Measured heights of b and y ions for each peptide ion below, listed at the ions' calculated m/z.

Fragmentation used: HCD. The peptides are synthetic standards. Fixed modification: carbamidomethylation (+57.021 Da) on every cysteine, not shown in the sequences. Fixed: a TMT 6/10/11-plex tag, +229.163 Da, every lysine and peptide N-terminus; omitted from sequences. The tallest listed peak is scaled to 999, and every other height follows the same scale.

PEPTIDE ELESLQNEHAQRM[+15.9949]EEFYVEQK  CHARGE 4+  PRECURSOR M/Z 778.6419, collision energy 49
359.213 ... 899 = b1
376.276 ... 529 = y1
472.297 ... 549 = b2
504.334 ... 250 = y2
601.339 ... 999 = b3
633.377 ... 250 = y3
655.333 ... 40 = b9++
688.371 ... 949 = b4
690.852 ... 20 = b10++
732.445 ... 70 = y4
754.881 ... 20 = b11++
801.456 ... 220 = b5
895.509 ... 30 = y5
929.514 ... 150 = b6
1042.577 ... 20 = y6
1043.557 ... 100 = b7
1172.600 ... 100 = b8

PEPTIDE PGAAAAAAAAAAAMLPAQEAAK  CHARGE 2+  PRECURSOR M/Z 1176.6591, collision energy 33
376.276 ... 490 = y1
447.313 ... 180 = y2
455.282 ... 200 = b3
518.350 ... 240 = y3
526.319 ... 210 = b4
597.356 ... 300 = b5
668.393 ... 310 = b6
739.430 ... 370 = b7
775.451 ... 70 = y5
810.467 ... 340 = b8
881.504 ... 320 = b9
943.541 ... 999 = y7
952.541 ... 320 = b10
1023.578 ... 310 = b11
1056.625 ... 240 = y8
1094.616 ... 270 = b12
1165.653 ... 250 = b13
1187.666 ... 180 = y9
1258.703 ... 160 = y10
1296.693 ... 260 = b14
1329.740 ... 130 = y11
1400.777 ... 120 = y12
1409.777 ... 260 = b15
1471.814 ... 160 = y13

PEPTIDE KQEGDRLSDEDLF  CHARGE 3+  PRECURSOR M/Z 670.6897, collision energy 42
166.086 ... 968 = y1
279.170 ... 101 = y2
294.218 ... 212 = b1++
358.247 ... 182 = b2++
422.768 ... 272 = b3++
451.279 ... 111 = b4++
508.792 ... 999 = b5++
586.843 ... 91 = b6++
587.428 ... 131 = b1
686.901 ... 40 = b8++
744.415 ... 424 = b9++
808.936 ... 81 = b10++
844.529 ... 40 = b3
866.449 ... 373 = b11++
994.484 ... 61 = y8
1016.578 ... 111 = b5
1166.532 ... 61 = y10

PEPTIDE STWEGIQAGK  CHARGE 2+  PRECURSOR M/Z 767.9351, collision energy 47
317.202 ... 999 = b1
376.276 ... 340 = y1
418.250 ... 909 = b2
433.297 ... 539 = y2
504.334 ... 440 = y3
604.329 ... 310 = b3
632.393 ... 220 = y4
733.372 ... 450 = b4
745.477 ... 40 = y5
790.393 ... 569 = b5
802.498 ... 110 = y6
903.477 ... 90 = b6
931.541 ... 30 = y7
1031.536 ... 60 = b7

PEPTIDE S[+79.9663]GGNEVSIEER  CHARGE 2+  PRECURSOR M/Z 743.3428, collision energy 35
175.119 ... 909 = y1
304.162 ... 999 = y2
397.169 ... 230 = b1
433.204 ... 100 = y3
511.211 ... 30 = b3
546.288 ... 80 = y4
625.254 ... 100 = b4
633.320 ... 200 = y5
732.389 ... 250 = y6
754.297 ... 120 = b5
853.365 ... 100 = b6
861.431 ... 120 = y7
975.474 ... 60 = y8
1032.496 ... 70 = y9
1089.517 ... 280 = y10
1182.524 ... 60 = b9